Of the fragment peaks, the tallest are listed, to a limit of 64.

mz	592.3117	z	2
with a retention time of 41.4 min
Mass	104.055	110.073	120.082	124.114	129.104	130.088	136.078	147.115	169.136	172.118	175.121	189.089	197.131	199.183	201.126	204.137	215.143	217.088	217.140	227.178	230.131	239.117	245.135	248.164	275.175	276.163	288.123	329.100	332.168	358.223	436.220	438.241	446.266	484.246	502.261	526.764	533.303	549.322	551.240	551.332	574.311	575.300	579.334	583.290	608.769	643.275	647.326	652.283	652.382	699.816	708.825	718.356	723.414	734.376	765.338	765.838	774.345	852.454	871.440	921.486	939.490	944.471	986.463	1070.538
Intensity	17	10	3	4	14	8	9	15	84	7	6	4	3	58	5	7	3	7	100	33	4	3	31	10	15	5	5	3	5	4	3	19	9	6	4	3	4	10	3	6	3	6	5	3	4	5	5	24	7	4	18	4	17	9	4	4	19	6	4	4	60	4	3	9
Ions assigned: y1 +K 147.115, y2 +G 204.137, y3 +A 275.175, y4 +Y 438.241, y7 +ATL 723.414, y8 +E 852.454, y9 +S 939.490, y10 +M 1070.538, b2 +LM 245.135, b3 +S 332.168, y1-H2O 129.104, y1-NH3 130.088, y9-H2O 921.486, y10-H2O 2+ 526.764, a2 217.140, internal TL-H2O 197.131, internal TL 215.143, internal SEA 288.123, immonium M 104.055, immonium Y 136.078
Best hit: LMSEATLYAGK
How sure: very strong
Chemical formula: C52H86N12O17S; Precursor error: +11.3 ppm; Matched intensity: 45%; Bonds covered: 8 of 10; Observed mass: 1182.609 Da; Order not fixed by the main ion series: A5-L7
Another precursor seems to contribute: LLMLSDDDHSNSPTTK (3+), giving b2 227.178, y2 248.164, b3 358.223, y4 446.266, y5 533.303, y7 734.376, y8 871.440, y9 986.463

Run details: Sample conditions: material: bacterial cells; medium: meat simulation medium; time: exponential growth phase. The peptides result from digestion with trypsin. The instrument was Q Exactive HF-X, and the fragmentation method was HCD.